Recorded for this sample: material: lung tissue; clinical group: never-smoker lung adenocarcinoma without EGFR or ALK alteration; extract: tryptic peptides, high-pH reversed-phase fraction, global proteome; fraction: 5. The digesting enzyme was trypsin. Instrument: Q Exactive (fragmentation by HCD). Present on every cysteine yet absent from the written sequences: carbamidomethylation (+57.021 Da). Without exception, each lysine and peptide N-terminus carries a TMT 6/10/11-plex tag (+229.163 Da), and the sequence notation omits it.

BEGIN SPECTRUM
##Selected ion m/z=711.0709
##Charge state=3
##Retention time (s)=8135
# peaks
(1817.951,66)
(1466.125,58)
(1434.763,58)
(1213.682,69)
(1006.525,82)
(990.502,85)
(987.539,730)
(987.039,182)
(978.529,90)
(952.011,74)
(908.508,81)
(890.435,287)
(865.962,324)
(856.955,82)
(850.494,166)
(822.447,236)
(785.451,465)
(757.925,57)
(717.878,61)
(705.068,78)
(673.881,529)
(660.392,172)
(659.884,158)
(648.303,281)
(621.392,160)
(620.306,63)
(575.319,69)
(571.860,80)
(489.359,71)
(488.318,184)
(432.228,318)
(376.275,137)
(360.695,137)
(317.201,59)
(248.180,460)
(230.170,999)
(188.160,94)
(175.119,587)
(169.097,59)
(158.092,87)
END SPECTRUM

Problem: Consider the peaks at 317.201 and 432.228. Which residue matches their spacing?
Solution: Spacing 115.027 -> aspartate (D), residue mass 115.027.

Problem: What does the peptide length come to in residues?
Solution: It has 15 residues.

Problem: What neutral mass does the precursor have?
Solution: Take the m/z, subtract 1.00728, multiply what remains by 3, and you get 2130.191 Da.

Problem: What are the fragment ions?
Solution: 175.119 [y1 +R], 488.318 [y4 +SLL], 785.451 [y7 +PAE], 571.860 [y8²⁺ +K], 621.392 [y9²⁺ +V], 850.494 [y13²⁺], 317.201 [b1 +S], 432.228 [b2 +D], 648.303 [b4 +SE], 890.435 [b6 +LE], 673.881 [b8²⁺ +VK], 757.925 [b10²⁺ +PA], 822.447 [b11²⁺ +E], 865.962 [b12²⁺ +S], 158.092 [y1-NH3], 856.955 [b12-H2O²⁺], 620.306 [a4], 705.068 [precursor-H2O³⁺], 169.097 [int(PA)], 230.170 [intact tag]

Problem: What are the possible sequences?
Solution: SDSELEVKPAESLLR (near certain)

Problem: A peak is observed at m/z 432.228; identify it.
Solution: You are looking at b2 at m/z 432.228, which corresponds to the first 2 residues (SD), charge 1+.

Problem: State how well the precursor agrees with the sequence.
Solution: The deviation from the calculated m/z of 711.0719 is -1.4 ppm.

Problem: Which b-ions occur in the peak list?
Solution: b1, b2, b4, b6, b8, b10, b11 and b12.